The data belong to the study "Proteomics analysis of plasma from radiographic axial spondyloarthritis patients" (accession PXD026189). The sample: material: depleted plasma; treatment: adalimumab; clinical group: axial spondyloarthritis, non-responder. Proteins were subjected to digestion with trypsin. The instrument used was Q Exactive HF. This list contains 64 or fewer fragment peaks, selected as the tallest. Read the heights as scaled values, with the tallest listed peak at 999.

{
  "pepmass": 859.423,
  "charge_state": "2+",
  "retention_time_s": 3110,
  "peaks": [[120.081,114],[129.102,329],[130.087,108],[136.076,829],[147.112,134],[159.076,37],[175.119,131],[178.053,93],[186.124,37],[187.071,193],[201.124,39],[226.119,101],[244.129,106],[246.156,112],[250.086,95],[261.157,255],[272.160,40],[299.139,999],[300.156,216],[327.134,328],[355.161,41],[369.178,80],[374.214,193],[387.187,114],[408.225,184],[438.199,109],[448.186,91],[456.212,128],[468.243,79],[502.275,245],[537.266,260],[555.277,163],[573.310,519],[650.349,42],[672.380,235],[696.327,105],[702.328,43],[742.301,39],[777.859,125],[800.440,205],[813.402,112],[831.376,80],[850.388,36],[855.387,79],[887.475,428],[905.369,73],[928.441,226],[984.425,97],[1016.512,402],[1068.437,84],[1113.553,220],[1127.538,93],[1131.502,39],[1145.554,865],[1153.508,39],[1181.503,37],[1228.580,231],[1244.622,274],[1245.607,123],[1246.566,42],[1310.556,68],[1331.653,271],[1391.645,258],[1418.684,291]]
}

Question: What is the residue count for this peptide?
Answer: A total of 16 residues.

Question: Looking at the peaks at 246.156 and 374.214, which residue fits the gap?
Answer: It works out to 128.058, which fits glutamine (Q) (residue mass 128.059).

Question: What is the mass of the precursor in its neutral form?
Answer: Result 1716.831 Da; calc: (m/z − 1.00728) × 2.

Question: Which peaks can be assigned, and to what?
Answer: 175.119 [y1 +R] | 246.156 [y2 +A] | 374.214 [y3 +Q] | 502.275 [y4 +Q] | 573.310 [y5 +A] | 672.380 [y6 +V] | 800.440 [y7 +Q] | 887.475 [y8 +S] | 1016.512 [y9 +E] | 1244.622 [y11 +VQ[Deamidated]] | 1331.653 [y12 +S] | 1418.684 [y13 +S] | 187.071 [b2 +DA] | 300.156 [b3 +L] | 387.187 [b4 +S] | 702.328 [b7 +SVQ[Deamidated]] | 831.376 [b8 +E] | 369.178 [b4-H2O] | 456.212 [b5-H2O] | 555.277 [b6-H2O] | 159.076 [a2] | 272.160 [a3] | 201.124 [int LS]

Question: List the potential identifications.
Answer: {"DALSSVQ[Deamidated]ESQVAQQAR": "99%"}

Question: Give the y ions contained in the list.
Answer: y1, y2, y3, y4, y5, y6, y7, y8, y9, y11, y12 and y13.

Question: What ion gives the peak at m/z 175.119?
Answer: m/z 175.119 is due to y1, that is, the last residue (R), charge 1+.